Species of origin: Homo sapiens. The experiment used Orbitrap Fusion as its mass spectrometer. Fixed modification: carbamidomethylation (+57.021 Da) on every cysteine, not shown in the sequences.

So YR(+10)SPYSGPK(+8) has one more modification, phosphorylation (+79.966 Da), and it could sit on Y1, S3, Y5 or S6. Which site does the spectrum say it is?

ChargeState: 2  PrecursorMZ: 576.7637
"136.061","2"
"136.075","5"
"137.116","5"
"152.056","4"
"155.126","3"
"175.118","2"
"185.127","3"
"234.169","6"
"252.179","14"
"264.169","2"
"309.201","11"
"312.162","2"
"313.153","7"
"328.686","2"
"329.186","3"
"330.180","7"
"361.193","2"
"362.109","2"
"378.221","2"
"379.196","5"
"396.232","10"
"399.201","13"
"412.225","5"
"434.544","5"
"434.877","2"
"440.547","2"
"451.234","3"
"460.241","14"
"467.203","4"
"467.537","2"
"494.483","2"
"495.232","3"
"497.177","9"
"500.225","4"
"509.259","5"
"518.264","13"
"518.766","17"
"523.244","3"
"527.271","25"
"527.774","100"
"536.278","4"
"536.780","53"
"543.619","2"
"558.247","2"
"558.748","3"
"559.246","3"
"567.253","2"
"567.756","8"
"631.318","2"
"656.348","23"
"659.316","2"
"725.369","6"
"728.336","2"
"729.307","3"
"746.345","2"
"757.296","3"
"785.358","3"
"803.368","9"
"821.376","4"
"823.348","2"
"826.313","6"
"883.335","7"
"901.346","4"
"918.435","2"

Fits S3, not Y1: b2 at 330.180, y8^2 at 495.232 and y7 at 823.348. The fragment evidence, b3 at 497.177 and y6 at 656.348, agrees with S3 but not with Y5. Compatible with y4 at 396.232, b3 at 497.177 and y6 at 656.348: S3. Not compatible: S6. The peptide is YR(+10)S(ph)PYSGPK(+8), with the modification on S3.

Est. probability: 99%
Ion assignments:
155.126	y1 +K(+8)
252.179	y2 +P
309.201	y3 +G
396.232	y4 +S
656.348	y6 +PY
823.348	y7 +S(ph)
495.232	y8^2 +R(+10)
330.180	b2 +YR(+10)
497.177	b3 +S(ph)
757.296	b5 +PY
901.346	b7 +SG
137.116	y1-H2O
234.169	y2-H2O
378.221	y4-H2O
725.369	y7-H3PO4
313.153	b2-NH3
399.201	b3-H3PO4
659.316	b5-H3PO4
746.345	b6-H3PO4
826.313	b6-H2O
803.368	b7-H3PO4
883.335	b7-H2O
729.307	a5
527.774	p-H3PO4^2
567.756	p-H2O^2
136.075	imm Y